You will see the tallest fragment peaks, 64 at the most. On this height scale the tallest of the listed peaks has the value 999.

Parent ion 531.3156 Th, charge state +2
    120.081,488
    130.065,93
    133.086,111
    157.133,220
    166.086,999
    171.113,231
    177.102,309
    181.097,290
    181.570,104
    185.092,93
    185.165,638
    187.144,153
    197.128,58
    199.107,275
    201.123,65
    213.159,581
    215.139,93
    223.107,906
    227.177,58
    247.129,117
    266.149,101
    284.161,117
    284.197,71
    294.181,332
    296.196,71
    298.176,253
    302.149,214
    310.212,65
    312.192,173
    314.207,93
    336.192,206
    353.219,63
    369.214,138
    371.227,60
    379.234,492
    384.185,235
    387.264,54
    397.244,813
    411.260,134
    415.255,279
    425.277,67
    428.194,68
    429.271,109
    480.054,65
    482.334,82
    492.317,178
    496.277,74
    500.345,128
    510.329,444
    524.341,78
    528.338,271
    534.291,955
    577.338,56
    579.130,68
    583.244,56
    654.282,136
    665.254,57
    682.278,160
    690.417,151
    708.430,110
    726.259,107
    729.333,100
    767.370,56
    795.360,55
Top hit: IVTTIPTIGF, 0.99
Molecular formula: C51H84N10O14; Calculated monoisotopic mass: 1060.6168 Da; Error: -0.2 ppm; Cleavage: one end was not made by the enzyme
Fragment ions: 120.081 [F immonium], 166.086 [y1], 171.113 [internal IG], 181.097 [internal PT-H2O], 185.165 [a2], 187.144 [internal TI-CO], 197.128 [internal TI-H2O], 199.107 [internal PT], 201.123 [internal VT], 213.159 [b2], 215.139 [internal TI], 223.107 [y2], 294.181 [internal TIP-H2O], 296.196 [b3-H2O], 312.192 [internal TIP], 314.207 [b3], 336.192 [y3], 369.214 [internal PTIG], 397.244 [b4-H2O], 415.255 [b4], 425.277 [internal IPTI], 500.345 [a5], 510.329 [b5-H2O], 528.338 [b5], 534.291 [y5], 708.430 [b7-H2O]

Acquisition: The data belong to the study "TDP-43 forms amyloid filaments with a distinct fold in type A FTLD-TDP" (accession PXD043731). Organism: Homo sapiens. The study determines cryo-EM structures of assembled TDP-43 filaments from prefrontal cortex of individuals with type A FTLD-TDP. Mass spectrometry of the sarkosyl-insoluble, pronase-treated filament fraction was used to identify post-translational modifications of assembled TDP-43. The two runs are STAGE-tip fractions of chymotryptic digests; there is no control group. The protease here was chymotrypsin. Instrument: Orbitrap Eclipse (fragmentation by HCD).